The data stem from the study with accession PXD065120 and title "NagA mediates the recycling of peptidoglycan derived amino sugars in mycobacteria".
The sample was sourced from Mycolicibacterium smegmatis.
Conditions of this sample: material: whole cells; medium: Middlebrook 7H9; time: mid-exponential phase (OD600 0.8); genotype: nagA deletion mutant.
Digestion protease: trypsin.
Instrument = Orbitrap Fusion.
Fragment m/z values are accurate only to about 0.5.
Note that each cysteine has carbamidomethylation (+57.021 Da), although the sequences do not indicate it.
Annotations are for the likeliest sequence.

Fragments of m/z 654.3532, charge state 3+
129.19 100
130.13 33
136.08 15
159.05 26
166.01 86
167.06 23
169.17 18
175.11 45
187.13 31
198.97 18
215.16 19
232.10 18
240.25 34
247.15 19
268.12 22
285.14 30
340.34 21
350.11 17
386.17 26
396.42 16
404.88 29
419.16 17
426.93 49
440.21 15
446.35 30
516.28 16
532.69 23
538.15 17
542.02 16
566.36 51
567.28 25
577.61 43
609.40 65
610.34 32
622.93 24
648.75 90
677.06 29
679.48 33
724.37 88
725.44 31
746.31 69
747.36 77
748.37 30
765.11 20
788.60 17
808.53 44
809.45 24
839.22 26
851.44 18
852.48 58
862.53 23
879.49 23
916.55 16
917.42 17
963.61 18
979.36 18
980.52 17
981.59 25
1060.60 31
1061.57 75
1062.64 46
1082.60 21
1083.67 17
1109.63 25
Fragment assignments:
136.08	immonium Y
175.11	y1
268.12	b2-NH3
285.14	b2
340.34	b6²⁺
404.88	b7²⁺
426.93	y7²⁺
440.21	b8²⁺
446.35	y4
542.02	y9²⁺
566.36	b5
567.28	b5 13C
577.61	y10²⁺
609.40	y5
610.34	y5 13C
648.75	precursor-H2O³⁺
677.06	b12²⁺
679.48	b6
724.37	y6
725.44	y6 13C
808.53	b7
809.45	b7 13C
839.22	y15²⁺
852.48	y7
862.53	b8-NH3
879.49	b8
917.42	y16²⁺
981.59	y8
1082.60	y9
1083.67	y9 13C
1109.63	b10
Potential peptides:
  QRPALLEATEKDYASLR: 99%
Modifications: none | Chemical formula: C85H141N25O28 | Error: -0.0 ppm | Matched intensity: 51% | Bonds covered: 12 of 16 | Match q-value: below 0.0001 | Protein match: Methionine synthase (metH, A0QZX6) | Location: 891-907 | Taxon: Mycolicibacterium smegmatis | Order not shown by the fragments: P3-L5, A14-L16